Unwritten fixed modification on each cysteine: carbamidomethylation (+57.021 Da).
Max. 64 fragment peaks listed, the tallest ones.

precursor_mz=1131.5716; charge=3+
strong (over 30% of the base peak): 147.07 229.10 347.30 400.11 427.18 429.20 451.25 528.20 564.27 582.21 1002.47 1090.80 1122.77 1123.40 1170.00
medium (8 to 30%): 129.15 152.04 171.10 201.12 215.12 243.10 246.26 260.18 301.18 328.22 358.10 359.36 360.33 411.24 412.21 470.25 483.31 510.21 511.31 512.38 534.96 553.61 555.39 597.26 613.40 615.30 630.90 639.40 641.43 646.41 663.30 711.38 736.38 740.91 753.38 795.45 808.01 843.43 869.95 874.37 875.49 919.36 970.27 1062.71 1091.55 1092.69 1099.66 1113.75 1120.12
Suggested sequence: VANDQSIDLVVDANTVAYNSSDVKDITADVLK
Confidence: 99%
Next best: none
Modifications: none | Molecular formula: C145H238N38O55 | Share of listed intensity explained: 33% | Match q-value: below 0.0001 | Stretches of unproven order: V1-A2, N3-D4, I7-D8, L9-V10, A13-N14, A17-V23, D25-I26, T27-D29
Ion assignments:
147.07  y1
171.10  b2
243.10  y2-NH3
260.18  y2
359.36  y3
400.11  b4
510.21  b5-H2O
528.20  b5
597.26  b6-H2O
615.30  b6
646.41  y6
843.43  b8
869.95  y16++
874.37  y8
875.49  y8 13C
919.36  y17++
970.27  y18++
1002.47  y9
1062.71  y20++
1120.12  y21++
1170.00  y22++

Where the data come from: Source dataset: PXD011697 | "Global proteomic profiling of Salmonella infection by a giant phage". Sample details: organism: Salmonella enterica serovar Typhimurium; material: cells; medium: M9CA medium with glucose. Protease used: trypsin. Instrument for these spectra: Orbitrap Fusion Lumos. The fragment scans are low resolution (about ±0.5 m/z).